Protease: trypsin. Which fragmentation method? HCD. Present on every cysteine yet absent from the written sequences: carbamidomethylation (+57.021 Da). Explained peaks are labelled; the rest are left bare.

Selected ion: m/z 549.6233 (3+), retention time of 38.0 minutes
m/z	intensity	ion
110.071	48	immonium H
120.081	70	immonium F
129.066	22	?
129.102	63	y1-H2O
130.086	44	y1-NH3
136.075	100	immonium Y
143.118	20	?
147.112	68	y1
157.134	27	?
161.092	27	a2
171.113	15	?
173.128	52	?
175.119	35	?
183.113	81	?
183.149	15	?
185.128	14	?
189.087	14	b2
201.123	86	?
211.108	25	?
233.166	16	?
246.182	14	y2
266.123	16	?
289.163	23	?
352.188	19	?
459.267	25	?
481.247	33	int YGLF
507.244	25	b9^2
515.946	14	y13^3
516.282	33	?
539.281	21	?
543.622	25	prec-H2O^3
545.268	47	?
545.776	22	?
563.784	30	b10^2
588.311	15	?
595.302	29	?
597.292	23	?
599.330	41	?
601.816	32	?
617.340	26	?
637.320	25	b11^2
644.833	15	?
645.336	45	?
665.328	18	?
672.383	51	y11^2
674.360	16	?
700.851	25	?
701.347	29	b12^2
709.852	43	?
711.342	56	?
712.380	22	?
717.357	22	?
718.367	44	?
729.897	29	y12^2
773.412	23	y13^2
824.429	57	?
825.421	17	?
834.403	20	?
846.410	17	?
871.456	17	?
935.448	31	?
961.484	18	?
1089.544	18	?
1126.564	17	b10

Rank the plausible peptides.
  TSDHRPVYGLFQVK: 99%